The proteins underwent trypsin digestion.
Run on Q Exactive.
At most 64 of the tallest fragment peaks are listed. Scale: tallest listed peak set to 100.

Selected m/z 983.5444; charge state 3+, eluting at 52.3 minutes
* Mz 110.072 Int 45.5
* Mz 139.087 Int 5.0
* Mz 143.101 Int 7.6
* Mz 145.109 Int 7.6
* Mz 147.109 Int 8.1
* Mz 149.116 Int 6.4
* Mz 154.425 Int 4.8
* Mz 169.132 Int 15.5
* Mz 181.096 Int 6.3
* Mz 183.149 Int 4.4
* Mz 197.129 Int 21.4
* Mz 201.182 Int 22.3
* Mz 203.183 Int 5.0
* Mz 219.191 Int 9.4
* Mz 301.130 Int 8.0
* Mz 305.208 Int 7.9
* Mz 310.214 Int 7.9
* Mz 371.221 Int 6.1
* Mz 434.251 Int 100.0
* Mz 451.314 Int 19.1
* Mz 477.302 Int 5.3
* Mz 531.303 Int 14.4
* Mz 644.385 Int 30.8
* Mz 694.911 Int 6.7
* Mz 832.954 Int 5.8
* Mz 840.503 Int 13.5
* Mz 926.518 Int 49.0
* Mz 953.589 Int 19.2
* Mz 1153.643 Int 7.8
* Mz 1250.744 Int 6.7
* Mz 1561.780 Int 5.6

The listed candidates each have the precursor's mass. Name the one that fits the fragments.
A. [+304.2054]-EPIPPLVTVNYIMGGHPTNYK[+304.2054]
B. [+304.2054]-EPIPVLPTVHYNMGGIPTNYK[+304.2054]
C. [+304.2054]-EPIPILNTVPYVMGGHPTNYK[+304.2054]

B, i.e. [+304.2054]-EPIPVLPTVHYNMGGIPTNYK[+304.2054]. The number of matched b and y ions is 6 for A, 11 for B and 5 for C.

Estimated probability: 0.99
Annotated peaks:
mz,ion
110.072,immonium H
305.208,tag ion
434.251,b1
451.314,y1
531.303,b2
644.385,b3
832.954,b12^2
840.503,b5
926.518,y5
953.589,b6
1153.643,y8
1250.744,b9
1561.780,y11